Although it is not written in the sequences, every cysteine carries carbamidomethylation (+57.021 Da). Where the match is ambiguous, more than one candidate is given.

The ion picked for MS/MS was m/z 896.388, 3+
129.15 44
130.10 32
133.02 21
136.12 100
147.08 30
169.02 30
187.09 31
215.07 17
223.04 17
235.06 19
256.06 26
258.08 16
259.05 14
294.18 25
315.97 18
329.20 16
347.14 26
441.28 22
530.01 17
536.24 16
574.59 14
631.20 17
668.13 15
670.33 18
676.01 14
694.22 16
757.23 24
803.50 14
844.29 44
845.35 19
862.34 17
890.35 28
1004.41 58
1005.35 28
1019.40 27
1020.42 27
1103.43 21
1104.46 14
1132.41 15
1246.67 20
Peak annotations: y1-H2O = 129.15 | immonium Y = 136.12 | y1 = 147.08 | y2 = 294.18 | y3 = 441.28 | b6-NH3 = 631.20 | b12++ or y11-H2O++ = 668.13 | y5 = 670.33 | y6 = 757.23 | y7 = 844.29 | y7 M+1 = 845.35 | b8 = 890.35 | y8 = 1004.41 | y8 M+1 = 1005.35 | b9 = 1019.40 | y9 = 1103.43 | y9 M+1 = 1104.46
Candidate: KIGSM(ox)DELEEGESYVCSSDNFFK
Confidence: 0.99
Alternative assignments: n/a
Modified residues: oxidation on M5; Elemental formula: C114H171N27O44S2; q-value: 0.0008; Order not shown by the fragments: K1-L8, E10-Y14, D19-N20

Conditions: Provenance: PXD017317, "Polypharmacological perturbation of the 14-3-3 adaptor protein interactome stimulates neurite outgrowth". The sample originates from Rattus norvegicus. Experimental condition: material: cortical neuron lysate; time: 7 days in vitro; extract: GST-14-3-3 epsilon pull-down. The protease used was trypsin. The instrument used was Orbitrap Fusion. MS2 resolution: low (0.5 m/z tolerance).